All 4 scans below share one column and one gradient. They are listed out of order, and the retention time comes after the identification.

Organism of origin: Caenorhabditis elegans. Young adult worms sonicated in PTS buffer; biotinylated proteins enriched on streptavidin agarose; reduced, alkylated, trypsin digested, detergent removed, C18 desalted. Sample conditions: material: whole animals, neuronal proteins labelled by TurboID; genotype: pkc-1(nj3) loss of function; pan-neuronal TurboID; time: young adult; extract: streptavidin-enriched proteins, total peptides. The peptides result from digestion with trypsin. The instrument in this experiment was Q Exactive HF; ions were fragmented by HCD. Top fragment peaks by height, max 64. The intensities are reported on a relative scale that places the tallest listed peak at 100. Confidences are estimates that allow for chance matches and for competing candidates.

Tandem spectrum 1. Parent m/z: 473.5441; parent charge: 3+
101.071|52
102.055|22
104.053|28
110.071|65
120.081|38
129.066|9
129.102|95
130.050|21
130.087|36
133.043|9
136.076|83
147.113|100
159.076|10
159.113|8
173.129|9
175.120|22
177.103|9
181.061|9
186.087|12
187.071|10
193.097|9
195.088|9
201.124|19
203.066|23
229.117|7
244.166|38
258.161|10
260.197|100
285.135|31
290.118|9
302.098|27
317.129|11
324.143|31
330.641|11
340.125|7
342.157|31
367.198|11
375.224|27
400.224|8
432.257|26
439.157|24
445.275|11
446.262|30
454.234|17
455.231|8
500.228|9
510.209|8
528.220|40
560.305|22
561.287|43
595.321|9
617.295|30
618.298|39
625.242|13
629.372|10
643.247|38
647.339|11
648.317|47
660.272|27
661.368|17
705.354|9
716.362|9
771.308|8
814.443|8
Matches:
1) GFHGEDQSDAN[Deamidated]LK	firm, 99%
Fragment ions:
101.071	Q immonium
102.055	E immonium
110.071	H immonium
120.081	F immonium
129.102	y1-H2O
130.087	y1-NH3
147.113	y1
159.076	internal-GE-CO
177.103	a2
187.071	internal-GE
195.088	internal-HG
201.124	internal-N[Deamidated]L-CO
203.066	internal-SD
229.117	internal-N[Deamidated]L
260.197	y2
285.135	internal-FH
302.098	internal-GED
324.143	b3-H2O
342.157	b3
375.224	y3
439.157	internal-HGED
446.262	y4
500.228	a5
510.209	b5-H2O
528.220	b5
561.287	y5
625.242	b6-H2O
643.247	b6
648.317	y6
771.308	b7
Retention time: 63.3 min

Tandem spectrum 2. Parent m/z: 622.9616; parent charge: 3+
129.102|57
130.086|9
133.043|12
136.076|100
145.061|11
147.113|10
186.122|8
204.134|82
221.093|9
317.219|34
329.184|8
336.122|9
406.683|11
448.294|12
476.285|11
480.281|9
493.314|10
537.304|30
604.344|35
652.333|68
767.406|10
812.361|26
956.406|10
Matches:
1) KFSIQYGSGSC[Carbamidomethyl]N[Deamidated]GYLGK	firm, 99%
Fragment ions:
129.102	y1-H2O
130.086	y1-NH3
133.043	C(cam) immonium
136.076	Y immonium
145.061	internal-GS
147.113	y1
186.122	y2-H2O
204.134	y2
221.093	internal-YG
317.219	y3
329.184	internal-SIQ
406.683	y7++
448.294	a4
476.285	b4
480.281	y4
537.304	y5
604.344	b5
652.333	y6
767.406	b6
812.361	y7
956.406	y9
Retention time: 91.6 min

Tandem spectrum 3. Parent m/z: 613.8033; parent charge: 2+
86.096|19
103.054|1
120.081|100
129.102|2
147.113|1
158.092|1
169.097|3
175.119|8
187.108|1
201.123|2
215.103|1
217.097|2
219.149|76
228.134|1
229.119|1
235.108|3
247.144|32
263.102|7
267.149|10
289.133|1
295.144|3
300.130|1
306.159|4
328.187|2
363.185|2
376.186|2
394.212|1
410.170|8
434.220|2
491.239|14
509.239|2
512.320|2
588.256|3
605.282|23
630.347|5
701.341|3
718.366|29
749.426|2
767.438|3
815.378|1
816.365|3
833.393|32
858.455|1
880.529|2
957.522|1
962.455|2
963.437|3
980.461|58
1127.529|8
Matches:
1) VFFDLNGQMR	firm, 99%
Fragment ions:
86.096	L/I immonium
120.081	F immonium
158.092	y1-NH3
175.119	y1
201.123	internal-DL-CO
219.149	a2
228.134	internal-LN
229.119	internal-DL
235.108	internal-FD-CO
247.144	b2
263.102	internal-FD
267.149	internal-FF-CO
289.133	y2-NH3
295.144	internal-FF
300.130	internal-NGQ
306.159	y2
376.186	internal-FDL
394.212	b3
410.170	internal-FFD
434.220	y3
491.239	y4
509.239	b4
588.256	y5-NH3
605.282	y5
701.341	y6-NH3
718.366	y6
815.378	y7-H2O
816.365	y7-NH3
833.393	y7
962.455	y8-H2O
963.437	y8-NH3
980.461	y8
1127.529	y9
Retention time: 109.3 min

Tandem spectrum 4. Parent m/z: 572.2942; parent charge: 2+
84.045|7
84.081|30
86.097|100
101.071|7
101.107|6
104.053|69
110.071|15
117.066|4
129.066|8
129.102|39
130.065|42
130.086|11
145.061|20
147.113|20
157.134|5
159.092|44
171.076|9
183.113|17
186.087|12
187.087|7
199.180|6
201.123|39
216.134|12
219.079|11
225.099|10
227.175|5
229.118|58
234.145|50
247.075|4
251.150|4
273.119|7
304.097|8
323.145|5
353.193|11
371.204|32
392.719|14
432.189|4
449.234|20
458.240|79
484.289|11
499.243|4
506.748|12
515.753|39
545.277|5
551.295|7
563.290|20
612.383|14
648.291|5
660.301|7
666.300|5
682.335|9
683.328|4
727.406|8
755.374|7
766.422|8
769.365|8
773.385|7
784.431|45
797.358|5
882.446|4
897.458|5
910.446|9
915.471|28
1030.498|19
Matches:
1) LDMGDKIHSK	firm, 99%
Fragment ions:
84.081	K-NH3 immonium
86.097	L/I immonium
101.107	K immonium
104.053	M immonium
110.071	H immonium
129.102	y1-H2O
130.086	y1-NH3
147.113	y1
201.123	a2
216.134	y2-H2O
219.079	internal-DM-CO
225.099	internal-HS
229.118	b2
234.145	y2
247.075	internal-DM
251.150	internal-IH
304.097	internal-DMG
353.193	y3-H2O
371.204	y3
392.719	y7++
432.189	internal-MGDK
449.234	y8-H2O++
458.240	y8++
484.289	y4
499.243	b9++
506.748	y9-H2O++
515.753	y9++
563.290	p-H2O++
612.383	y5
660.301	b6
727.406	y6
755.374	b7-H2O
766.422	y7-H2O
773.385	b7
784.431	y7
882.446	a8
897.458	y8-H2O
910.446	b8
915.471	y8
1030.498	y9
Retention time: 74.7 min